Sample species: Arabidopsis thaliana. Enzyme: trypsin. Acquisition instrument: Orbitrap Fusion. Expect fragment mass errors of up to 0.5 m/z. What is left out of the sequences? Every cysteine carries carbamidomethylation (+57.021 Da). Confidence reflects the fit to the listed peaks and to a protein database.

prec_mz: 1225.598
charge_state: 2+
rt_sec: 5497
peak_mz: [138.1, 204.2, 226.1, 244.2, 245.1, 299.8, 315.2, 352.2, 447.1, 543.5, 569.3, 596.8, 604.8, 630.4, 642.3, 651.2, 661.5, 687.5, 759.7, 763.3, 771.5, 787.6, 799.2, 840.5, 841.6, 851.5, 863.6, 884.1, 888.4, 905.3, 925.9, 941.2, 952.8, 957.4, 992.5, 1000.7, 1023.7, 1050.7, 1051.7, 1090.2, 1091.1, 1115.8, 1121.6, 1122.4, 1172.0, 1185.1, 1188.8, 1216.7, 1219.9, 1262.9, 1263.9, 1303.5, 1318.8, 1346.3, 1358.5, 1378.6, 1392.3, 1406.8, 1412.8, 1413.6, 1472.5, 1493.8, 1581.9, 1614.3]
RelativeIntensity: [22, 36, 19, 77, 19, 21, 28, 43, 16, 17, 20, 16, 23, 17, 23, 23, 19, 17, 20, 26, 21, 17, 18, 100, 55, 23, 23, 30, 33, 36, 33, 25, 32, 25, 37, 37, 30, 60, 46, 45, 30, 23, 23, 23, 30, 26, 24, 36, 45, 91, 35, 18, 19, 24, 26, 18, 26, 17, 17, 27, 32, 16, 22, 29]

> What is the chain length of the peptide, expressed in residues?
24 residues long.

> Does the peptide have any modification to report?
No, none to report.

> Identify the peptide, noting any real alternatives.
GYMVSFGQSSGSPDPIPLSDLAPK (confidence 0.99)

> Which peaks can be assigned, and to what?
y(2)-18 at 226.1; y(2) at 244.2; y(3) at 315.2; b(3) at 352.2; y(5) at 543.5; y(6) at 630.4; y(8) at 840.5; y(8)+i at 841.6; b(9) at 957.4; y(20)^2 at 1000.7; y(10) at 1050.7; y(10)+i at 1051.7; y(22)^2 at 1115.8; prec-18^2 at 1216.7; y(12) at 1262.9; y(12)+i at 1263.9; y(14) at 1406.8; y(15) at 1493.8

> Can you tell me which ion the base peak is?
At m/z 840.5: y(8), corresponding to the last 8 residues (PLSDLAPK), charge 1+.

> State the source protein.
Probable quinone oxidoreductase (At5g61510, A0A5S9YGR8), residues 315 to 338.